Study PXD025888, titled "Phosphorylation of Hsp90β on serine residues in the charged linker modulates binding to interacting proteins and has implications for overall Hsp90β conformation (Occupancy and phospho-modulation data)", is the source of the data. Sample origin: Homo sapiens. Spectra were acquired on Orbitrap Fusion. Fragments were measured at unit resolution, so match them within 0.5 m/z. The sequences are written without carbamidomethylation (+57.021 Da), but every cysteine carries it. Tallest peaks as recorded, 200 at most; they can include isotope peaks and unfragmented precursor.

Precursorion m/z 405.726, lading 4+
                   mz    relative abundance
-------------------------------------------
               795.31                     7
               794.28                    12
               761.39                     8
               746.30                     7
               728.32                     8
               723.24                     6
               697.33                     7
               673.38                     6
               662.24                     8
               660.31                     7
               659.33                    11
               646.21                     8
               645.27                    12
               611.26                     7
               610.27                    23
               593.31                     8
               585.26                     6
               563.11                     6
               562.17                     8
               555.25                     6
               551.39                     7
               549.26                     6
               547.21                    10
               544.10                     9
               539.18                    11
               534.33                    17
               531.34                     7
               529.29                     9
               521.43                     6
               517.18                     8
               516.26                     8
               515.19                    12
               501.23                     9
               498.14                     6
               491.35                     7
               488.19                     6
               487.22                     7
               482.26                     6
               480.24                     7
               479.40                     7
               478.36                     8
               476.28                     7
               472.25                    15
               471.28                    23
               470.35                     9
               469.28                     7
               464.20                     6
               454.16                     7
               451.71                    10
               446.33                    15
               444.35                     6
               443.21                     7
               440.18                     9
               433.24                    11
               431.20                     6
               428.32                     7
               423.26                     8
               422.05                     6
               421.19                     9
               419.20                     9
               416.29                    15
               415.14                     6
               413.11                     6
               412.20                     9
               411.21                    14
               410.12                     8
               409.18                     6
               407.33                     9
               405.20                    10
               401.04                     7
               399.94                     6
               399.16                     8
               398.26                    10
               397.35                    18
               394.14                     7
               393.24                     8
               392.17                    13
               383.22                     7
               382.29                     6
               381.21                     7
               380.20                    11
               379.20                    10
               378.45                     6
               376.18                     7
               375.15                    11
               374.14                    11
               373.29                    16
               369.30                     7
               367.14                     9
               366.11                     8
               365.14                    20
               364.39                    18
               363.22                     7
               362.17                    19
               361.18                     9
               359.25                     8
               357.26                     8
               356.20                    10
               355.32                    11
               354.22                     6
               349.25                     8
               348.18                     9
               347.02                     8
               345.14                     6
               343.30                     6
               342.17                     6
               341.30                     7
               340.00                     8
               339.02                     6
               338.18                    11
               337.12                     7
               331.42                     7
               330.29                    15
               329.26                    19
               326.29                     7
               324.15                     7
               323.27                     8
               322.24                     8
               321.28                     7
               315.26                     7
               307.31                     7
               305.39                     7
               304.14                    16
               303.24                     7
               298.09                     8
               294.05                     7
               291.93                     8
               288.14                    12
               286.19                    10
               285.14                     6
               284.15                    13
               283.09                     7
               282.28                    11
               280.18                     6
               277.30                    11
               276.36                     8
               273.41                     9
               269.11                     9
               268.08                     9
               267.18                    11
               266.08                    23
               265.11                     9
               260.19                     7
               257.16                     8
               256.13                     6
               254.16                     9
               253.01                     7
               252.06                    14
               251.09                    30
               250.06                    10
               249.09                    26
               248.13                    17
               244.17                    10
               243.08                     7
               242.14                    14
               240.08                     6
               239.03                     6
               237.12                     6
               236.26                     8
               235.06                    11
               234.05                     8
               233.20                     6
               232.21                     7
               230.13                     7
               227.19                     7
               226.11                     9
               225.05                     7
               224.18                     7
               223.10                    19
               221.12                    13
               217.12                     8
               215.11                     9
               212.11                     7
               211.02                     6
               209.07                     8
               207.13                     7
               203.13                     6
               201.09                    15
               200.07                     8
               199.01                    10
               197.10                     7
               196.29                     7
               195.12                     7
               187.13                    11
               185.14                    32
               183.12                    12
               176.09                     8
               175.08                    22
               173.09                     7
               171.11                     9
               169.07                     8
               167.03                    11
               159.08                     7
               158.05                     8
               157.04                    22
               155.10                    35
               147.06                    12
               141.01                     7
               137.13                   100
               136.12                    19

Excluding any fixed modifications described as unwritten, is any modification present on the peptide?
The answer is yes: a heavy SILAC label on K1 and a heavy SILAC label on K14.

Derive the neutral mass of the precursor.
That works out to 1618.875 Da: (m/z − 1.00728) × 4.

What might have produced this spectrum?
K[Label:13C(6)15N(2)]GSEHQAIVQHLEK[Label:13C(6)15N(2)], probability 0.99

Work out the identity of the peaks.
y1-18 137.13
y1 155.10
y3 397.35
y4 534.33
y2 284.15
b5 547.21
b10^2 544.10